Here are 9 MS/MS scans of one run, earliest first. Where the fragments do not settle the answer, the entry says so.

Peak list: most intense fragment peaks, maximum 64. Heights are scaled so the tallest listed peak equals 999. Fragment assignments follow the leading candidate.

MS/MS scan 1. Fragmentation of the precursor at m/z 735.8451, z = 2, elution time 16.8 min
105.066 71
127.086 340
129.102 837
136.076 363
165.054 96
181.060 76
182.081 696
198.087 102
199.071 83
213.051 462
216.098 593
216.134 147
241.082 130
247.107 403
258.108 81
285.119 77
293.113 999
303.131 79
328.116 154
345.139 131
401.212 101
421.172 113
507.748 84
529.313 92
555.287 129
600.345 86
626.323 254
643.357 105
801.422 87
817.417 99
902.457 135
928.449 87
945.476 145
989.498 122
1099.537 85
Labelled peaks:
* 182.081 = y1
* 216.134 = b2
* 401.212 = b5
* 643.357 = b7
* 817.417 = b9
* 945.476 = b10
* 293.113 = y2-18
* 421.172 = y3-18
* 555.287 = b6-17
* 626.323 = b7-17
* 928.449 = b10-17
* 507.748 = b11-18^2+
* 198.087 = SQ-18 internal
* 216.098 = SQ internal
* 258.108 = QE internal
* 285.119 = SSQ-18 internal
* 303.131 = SSQ internal
* 345.139 = SQE internal
* 136.076 = immonium Y
Sequences that fit:
- SKGGAK[Carbamyl]ASSQSQEY	0.35

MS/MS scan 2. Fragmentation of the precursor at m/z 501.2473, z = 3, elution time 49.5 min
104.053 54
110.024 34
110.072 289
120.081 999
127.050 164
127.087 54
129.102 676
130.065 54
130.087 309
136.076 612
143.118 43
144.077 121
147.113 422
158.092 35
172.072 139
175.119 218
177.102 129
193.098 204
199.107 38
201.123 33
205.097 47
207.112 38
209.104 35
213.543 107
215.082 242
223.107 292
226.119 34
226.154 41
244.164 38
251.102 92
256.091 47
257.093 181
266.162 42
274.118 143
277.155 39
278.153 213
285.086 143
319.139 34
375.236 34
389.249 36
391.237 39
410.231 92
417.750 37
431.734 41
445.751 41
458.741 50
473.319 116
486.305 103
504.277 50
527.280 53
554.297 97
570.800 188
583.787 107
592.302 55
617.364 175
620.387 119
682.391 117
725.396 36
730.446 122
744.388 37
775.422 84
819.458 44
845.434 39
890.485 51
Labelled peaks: -
Sequences that fit: no confident match

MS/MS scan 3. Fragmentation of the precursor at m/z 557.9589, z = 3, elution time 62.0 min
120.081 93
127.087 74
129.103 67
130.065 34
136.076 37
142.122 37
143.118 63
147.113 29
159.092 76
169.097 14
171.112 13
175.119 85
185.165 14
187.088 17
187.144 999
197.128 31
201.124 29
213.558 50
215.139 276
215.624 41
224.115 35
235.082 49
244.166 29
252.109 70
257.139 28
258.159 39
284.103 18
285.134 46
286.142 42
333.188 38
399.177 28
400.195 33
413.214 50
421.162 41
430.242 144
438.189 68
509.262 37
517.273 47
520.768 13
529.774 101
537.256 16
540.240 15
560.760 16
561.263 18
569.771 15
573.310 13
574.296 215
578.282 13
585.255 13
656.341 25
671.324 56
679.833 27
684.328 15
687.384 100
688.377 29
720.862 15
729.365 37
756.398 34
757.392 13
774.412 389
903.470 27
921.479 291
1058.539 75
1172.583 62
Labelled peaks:
* 175.119 = y1
* 333.188 = y3
* 430.242 = y4
* 215.624 = y4^2+
* 517.273 = y5
* 574.296 = y6
* 687.384 = y7
* 774.412 = y8
* 921.479 = y9
* 1058.539 = y10
* 529.774 = y10^2+
* 1172.583 = y11
* 679.833 = y12^2+
* 729.365 = y13^2+
* 215.139 = b2
* 413.214 = y4-17
* 756.398 = y8-18
* 757.392 = y8-17
* 903.470 = y9-18
* 520.768 = y10-18^2+
* 578.282 = y11-17^2+
* 671.324 = y12-17^2+
* 720.862 = y13-17^2+
* 197.128 = b2-18
* 187.144 = a2
* 143.118 = LG-28 internal
* 169.097 = PA internal
* 171.112 = LG internal
* 201.124 = SL internal
* 224.115 = NH-28 internal
* 252.109 = NH internal
* 257.139 = HF-28 internal
* 285.134 = HF internal
* 399.177 = NHF internal
* 438.189 = WNH internal
* 537.256 = VWNH internal
* 585.255 = WNHF internal
* 120.081 = immonium F
* 159.092 = immonium W
Sequences that fit:
- TLVWNHFSLGSPASR	0.99
PTMs: none; From protein: Fibrinogen C-terminal domain-containing protein (DPMN_129885, A0A9D4H6P2); Residues: 10-24

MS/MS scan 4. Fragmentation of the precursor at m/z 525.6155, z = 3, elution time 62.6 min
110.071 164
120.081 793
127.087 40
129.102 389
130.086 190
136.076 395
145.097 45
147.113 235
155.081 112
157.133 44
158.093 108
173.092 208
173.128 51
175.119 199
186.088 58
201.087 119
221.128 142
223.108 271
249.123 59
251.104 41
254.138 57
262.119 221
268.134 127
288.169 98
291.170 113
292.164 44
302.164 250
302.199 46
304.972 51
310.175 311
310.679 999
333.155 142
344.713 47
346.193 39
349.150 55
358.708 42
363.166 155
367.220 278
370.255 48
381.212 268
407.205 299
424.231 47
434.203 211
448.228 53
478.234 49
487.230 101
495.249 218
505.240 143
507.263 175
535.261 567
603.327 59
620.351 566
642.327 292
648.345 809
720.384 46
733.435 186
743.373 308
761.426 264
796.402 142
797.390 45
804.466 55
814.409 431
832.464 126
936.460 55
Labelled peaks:
* 147.113 = y1
* 310.175 = y2
* 381.212 = y3
* 495.249 = y4
* 642.327 = y5
* 743.373 = y6
* 814.409 = y7
* 251.104 = b2
* 407.205 = b3
* 535.261 = b4
* 268.134 = b4^2+
* 648.345 = b5
* 761.426 = b6
* 832.464 = b7
* 129.102 = y1-18
* 130.086 = y1-17
* 292.164 = y2-18
* 478.234 = y4-17
* 796.402 = y7-18
* 797.390 = y7-17
* 223.108 = a2
* 507.263 = a4
* 620.351 = a5
* 733.435 = a6
* 804.466 = a7
* 145.097 = AT-28 internal
* 155.081 = AT-18 internal
* 158.093 = NA-28 internal
* 173.092 = AT internal
* 186.088 = NA internal
* 221.128 = TF-28 internal
* 249.123 = TF internal
* 262.119 = FN internal
* 333.155 = FNA internal
* 349.150 = NAY internal
* 363.166 = TFN internal
* 434.203 = ATFN internal
* 448.228 = YRQ internal
* 120.081 = immonium F
* 136.076 = immonium Y
Sequences that fit:
- SYRQLLATFNAYK	0.75

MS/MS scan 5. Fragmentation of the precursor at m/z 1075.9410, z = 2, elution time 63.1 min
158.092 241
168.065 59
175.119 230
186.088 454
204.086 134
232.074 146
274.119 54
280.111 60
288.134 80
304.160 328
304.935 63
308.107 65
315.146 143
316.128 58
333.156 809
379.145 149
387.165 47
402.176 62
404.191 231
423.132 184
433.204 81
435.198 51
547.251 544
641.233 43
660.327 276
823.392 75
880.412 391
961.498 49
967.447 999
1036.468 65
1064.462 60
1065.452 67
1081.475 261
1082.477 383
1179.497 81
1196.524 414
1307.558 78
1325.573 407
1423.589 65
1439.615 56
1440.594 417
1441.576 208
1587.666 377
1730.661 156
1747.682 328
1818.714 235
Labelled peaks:
* 175.119 = y1
* 304.160 = y2
* 433.204 = y3
* 547.251 = y4
* 660.327 = y5
* 823.392 = y6
* 880.412 = y7
* 967.447 = y8
* 1082.477 = y9
* 1196.524 = y10
* 1325.573 = y11
* 1440.594 = y12
* 1587.666 = y13
* 1747.682 = y14
* 1818.714 = y15
* 186.088 = b2
* 333.156 = b3
* 404.191 = b4
* 1064.462 = y9-18
* 1065.452 = y9-17
* 1179.497 = y10-17
* 1307.558 = y11-18
* 1423.589 = y12-17
* 1730.661 = y14-17
* 315.146 = b3-18
* 316.128 = b3-17
* 387.165 = b4-17
* 158.092 = a2
* 232.074 = AC[Carbamidomethyl] internal
* 280.111 = C[Carbamidomethyl]F-28 internal
* 308.107 = C[Carbamidomethyl]F internal
* 379.145 = FAC[Carbamidomethyl] internal
* 423.132 = C[Carbamidomethyl]FD internal
Sequences that fit:
- NAFAC[Carbamidomethyl]FDENN[Deamidated]SGYINEER	0.55
- NAFAC[Carbamidomethyl]FDEN[Deamidated]NSGYINEER	0.40
Localization is not certain.
From protein: EF-hand domain-containing protein (DPMN_084397, A0A9D3YE82); Residues: 106-123

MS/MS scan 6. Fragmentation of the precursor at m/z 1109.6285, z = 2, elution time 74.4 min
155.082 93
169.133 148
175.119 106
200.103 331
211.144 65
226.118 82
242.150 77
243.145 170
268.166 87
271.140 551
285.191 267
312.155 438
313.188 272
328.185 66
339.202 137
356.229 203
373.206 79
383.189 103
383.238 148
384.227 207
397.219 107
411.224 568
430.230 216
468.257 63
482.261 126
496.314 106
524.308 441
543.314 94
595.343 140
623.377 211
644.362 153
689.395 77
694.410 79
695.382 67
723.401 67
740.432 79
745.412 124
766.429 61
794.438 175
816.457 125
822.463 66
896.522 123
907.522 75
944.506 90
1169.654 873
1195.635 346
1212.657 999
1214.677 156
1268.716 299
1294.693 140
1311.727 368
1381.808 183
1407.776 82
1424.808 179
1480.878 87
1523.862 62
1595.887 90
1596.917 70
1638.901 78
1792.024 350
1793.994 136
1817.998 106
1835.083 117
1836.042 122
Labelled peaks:
* 373.206 = y3
* 430.230 = y4
* 543.314 = y5
* 644.362 = y6
* 745.412 = y7
* 816.457 = y8
* 944.506 = y9
* 1212.657 = y11
* 1311.727 = y12
* 1424.808 = y13
* 1523.862 = y14
* 1638.901 = y15
* 200.103 = b3
* 313.188 = b4
* 384.227 = b5
* 695.382 = b8
* 794.438 = b9
* 907.522 = b10
* 1195.635 = y11-17
* 1294.693 = y12-17
* 1407.776 = y13-17
* 1817.998 = y17-17
* 285.191 = a4
* 356.229 = a5
* 242.150 = GAI internal
* 268.166 = APV internal
* 312.155 = PVD internal
* 328.185 = DVI internal
* 397.219 = PK[Carbamyl]Q internal
* 411.224 = PVDV internal
* 468.257 = PK[Carbamyl]QA internal
* 524.308 = PVDVI internal
* 623.377 = PVDVIV internal
Sequences that fit:
- AGAIAPVDVIVPK[Carbamyl]QATTLGPEK	0.90
PTMs: carbamylation on K13; From protein: Large ribosomal subunit protein uL10 (DPMN_073037, A0A9D4HDA6); Residues: 26-47

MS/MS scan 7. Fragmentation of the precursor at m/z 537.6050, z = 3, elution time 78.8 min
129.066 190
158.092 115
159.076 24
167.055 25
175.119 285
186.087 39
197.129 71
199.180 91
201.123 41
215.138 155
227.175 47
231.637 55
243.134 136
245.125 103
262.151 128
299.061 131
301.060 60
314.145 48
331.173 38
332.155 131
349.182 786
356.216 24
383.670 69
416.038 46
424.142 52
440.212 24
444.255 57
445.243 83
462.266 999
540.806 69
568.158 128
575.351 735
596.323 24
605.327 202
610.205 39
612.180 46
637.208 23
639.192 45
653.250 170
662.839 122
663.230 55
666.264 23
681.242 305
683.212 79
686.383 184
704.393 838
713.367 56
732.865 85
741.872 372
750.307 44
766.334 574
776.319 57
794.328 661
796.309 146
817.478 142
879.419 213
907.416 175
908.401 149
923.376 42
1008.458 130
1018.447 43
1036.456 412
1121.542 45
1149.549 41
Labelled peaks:
* 175.119 = y1
* 262.151 = y2
* 349.182 = y3
* 462.266 = y4
* 231.637 = y4^2+
* 575.351 = y5
* 704.393 = y6
* 817.478 = y7
* 605.327 = y11^2+
* 662.839 = y12^2+
* 713.367 = y13^2+
* 741.872 = y14^2+
* 129.066 = b2
* 186.087 = b3
* 610.205 = b7
* 681.242 = b8
* 794.328 = b9
* 907.416 = b10
* 1036.456 = b11
* 1149.549 = b12
* 245.125 = y2-17
* 331.173 = y3-18
* 332.155 = y3-17
* 444.255 = y4-18
* 445.243 = y4-17
* 686.383 = y6-18
* 596.323 = y11-18^2+
* 732.865 = y14-18^2+
* 663.230 = b8-18
* 776.319 = b9-18
* 1018.447 = b11-18
* 158.092 = a3
* 653.250 = a8
* 766.334 = a9
* 879.419 = a10
* 1008.458 = a11
* 1121.542 = a12
* 159.076 = GT internal
* 199.180 = LI-28 internal
* 201.123 = LS internal
* 215.138 = IE-28 internal
* 227.175 = LI internal
* 243.134 = IE internal
* 356.216 = LIE internal
Sequences that fit:
- GAGTDEGALIEILSSR, carrying a sodium ion in place of a proton (+21.982 Da) at an undetermined site	0.90
From protein: Annexin (DPMN_055249, A0A9D4HQH4); Residues: 102-117

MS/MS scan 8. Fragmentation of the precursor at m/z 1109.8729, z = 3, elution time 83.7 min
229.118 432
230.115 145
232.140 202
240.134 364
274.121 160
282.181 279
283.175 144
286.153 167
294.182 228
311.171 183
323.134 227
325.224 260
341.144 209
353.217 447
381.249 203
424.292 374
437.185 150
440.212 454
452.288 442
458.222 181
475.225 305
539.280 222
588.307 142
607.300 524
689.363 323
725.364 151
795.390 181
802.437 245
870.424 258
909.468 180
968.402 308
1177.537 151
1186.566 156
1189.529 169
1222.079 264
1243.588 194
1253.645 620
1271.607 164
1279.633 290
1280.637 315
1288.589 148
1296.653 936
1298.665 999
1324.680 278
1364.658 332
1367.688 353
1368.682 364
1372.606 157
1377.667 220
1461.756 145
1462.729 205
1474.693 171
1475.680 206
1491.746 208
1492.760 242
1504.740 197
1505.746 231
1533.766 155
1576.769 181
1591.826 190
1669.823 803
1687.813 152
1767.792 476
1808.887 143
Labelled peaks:
* 232.140 = y2
* 1368.682 = y13
* 1505.746 = y14
* 1576.769 = y15
* 1186.566 = y21^2+
* 1243.588 = y22^2+
* 229.118 = b2
* 458.222 = b5
* 1279.633 = y12-18
* 1687.813 = y16-17
* 1177.537 = y21-18^2+
* 440.212 = b5-18
* 539.280 = b6-18
* 725.364 = b7-18
* 1280.637 = y12-18 iso1
Sequences that fit:
- VEAGTVWVNC[Carbamidomethyl]FNVFQAHAPFGGFKM[Oxidation]S[Formyl]GIGR	0.30

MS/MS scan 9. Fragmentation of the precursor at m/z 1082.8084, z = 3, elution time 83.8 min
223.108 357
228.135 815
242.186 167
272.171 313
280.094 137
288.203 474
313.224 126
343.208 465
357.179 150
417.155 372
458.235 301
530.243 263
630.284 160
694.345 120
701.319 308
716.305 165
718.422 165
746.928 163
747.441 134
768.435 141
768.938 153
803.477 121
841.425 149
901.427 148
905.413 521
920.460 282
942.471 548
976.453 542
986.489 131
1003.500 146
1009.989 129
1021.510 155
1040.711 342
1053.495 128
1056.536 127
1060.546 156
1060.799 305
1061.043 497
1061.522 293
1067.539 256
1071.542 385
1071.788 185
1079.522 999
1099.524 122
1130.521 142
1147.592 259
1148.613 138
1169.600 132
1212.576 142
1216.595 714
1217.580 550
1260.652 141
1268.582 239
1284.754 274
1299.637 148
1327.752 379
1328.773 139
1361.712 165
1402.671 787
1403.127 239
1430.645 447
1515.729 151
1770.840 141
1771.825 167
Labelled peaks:
* 223.108 = y2
* 228.135 = b2
* 1147.592 = b9
* 1361.712 = b11
* 1770.840 = b14
* 942.471 = b15^2+
* 313.224 = a3
Sequences that fit:
- LNIPQDRFYITYMDIAGN[Deamidated]DC[Carbamidomethyl]GYEGDTFG	0.55
- LNIPQDRFYITYMDIAGNDC[Carbamidomethyl]GYEGDTFG with an M+1 precursor	0.35
Either deamidation, or the instrument picked a heavier isotope.
From protein: L-dopachrome isomerase (DPMN_014726, A0A9D4S3R0); Residues: 87-114

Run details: Derived from Dreissena polymorpha. The peptides result from digestion with trypsin. Which instrument? Q Exactive HF.